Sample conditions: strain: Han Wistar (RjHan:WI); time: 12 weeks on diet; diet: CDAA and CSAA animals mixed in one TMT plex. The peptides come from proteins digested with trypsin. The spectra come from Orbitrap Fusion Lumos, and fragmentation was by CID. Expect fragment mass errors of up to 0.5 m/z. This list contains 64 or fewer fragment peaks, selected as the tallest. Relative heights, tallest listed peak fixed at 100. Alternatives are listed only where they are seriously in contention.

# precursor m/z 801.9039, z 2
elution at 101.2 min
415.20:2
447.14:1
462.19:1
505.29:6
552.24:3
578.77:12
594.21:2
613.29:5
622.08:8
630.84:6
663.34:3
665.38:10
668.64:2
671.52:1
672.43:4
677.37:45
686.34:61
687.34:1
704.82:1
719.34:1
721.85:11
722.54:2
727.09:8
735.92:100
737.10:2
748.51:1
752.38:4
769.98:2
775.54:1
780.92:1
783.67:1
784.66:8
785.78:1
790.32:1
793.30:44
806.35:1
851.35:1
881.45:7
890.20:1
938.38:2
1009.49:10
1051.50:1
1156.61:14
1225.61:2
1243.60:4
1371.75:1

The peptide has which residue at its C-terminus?
Residue: asparagine (N).

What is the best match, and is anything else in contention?
1. (+229.16)-GQHLSEQFSQVN: very strong, 99%

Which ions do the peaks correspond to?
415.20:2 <unknown>
447.14:1 <y4+>
462.19:1 <unknown>
505.29:6 <b7++>
552.24:3 <b3+>
578.77:12 <b8++>
594.21:2 <y5+>
613.29:5 <b9-H2O++>
622.08:8 <unknown>
630.84:6 <unknown>
663.34:3 <unknown>
665.38:10 <b4+>
668.64:2 <unknown>
671.52:1 <unknown>
672.43:4 <unknown>
677.37:45 <b10-H2O++>
686.34:61 <b10++>
687.34:1 <unknown>
704.82:1 <unknown>
719.34:1 <unknown>
721.85:11 <unknown>
722.54:2 <unknown>
727.09:8 <b11-H2O++>
735.92:100 <b11++>
737.10:2 <unknown>
748.51:1 <unknown>
752.38:4 <b5+>
769.98:2 <unknown>
775.54:1 <unknown>
780.92:1 <unknown>
783.67:1 <unknown>
784.66:8 <unknown>
785.78:1 <unknown>
790.32:1 <unknown>
793.30:44 <parent-H2O++>
806.35:1 <unknown>
851.35:1 <unknown>
881.45:7 <b6+>
890.20:1 <unknown>
938.38:2 <unknown>
1009.49:10 <b7+>
1051.50:1 <unknown>
1156.61:14 <b8+>
1225.61:2 <b9-H2O+>
1243.60:4 <b9+>
1371.75:1 <unknown>

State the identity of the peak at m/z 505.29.
m/z 505.29 is b7++: the first 7 residues (GQHLSEQ), charge 2+.

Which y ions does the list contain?
y4 and y5.